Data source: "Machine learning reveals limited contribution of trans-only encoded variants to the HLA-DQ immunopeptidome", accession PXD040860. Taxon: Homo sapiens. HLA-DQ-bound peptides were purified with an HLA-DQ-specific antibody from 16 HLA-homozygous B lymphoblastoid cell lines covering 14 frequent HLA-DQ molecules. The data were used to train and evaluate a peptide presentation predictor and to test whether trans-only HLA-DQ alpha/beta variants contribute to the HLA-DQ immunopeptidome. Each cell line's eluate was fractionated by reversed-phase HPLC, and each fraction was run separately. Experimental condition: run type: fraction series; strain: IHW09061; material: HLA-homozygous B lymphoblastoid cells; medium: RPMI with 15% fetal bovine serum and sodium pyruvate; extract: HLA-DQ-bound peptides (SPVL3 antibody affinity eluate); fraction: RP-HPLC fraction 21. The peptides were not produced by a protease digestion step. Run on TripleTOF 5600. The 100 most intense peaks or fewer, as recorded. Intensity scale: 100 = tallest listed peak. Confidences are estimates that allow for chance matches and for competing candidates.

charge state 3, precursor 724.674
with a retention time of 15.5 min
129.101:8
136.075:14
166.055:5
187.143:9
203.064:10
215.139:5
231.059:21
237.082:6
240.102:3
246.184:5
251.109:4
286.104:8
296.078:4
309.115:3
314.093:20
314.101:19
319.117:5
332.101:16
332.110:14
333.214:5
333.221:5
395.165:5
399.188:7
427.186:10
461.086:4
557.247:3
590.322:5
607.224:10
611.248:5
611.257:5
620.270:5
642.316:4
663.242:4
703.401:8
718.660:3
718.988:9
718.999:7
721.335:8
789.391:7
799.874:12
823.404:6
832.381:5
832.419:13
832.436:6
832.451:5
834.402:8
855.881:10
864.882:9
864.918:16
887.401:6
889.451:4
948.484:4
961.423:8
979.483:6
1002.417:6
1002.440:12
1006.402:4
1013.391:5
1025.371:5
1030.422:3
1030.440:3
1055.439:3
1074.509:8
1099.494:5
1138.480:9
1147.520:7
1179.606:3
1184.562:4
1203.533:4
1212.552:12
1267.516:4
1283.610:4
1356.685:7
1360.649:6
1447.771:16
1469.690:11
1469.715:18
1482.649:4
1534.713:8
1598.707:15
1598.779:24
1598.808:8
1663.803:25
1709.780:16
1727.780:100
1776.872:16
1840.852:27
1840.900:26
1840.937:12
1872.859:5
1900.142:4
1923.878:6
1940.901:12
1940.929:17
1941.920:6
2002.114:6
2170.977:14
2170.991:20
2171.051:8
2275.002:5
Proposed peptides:
1) DDTLEENRGYM(+15.99)EIEQSVK [near certain, 99%]
Bond coverage: 12 of 17
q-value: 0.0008
Species: Homo sapiens
Measured neutral mass: 2171.000 Da
Annotated peaks:
ion	m/z
y2	246.184
y3	333.214
y5	590.322
y6	703.401
y7	832.436
y8	979.483
y12	1469.715
y13	1598.779
y13++	799.874
y14	1727.780
y15	1840.852
b2	231.059
b3	332.110
b9	1030.440
y1-H2O	129.101
y14-CH4SO	1663.803
y14-H2O	1709.780
y14-NH3++	855.881
y15-CH4SO	1776.872
y16-H2O	1923.878
b3-H2O	314.101
b4-H2O	427.186
b9-NH3	1013.391
a2	203.064
a9	1002.440
precursor-H2O+++	718.660
precursor-NH3+++	718.988
imm Y	136.075
precursor-H2O+++ 13C	718.999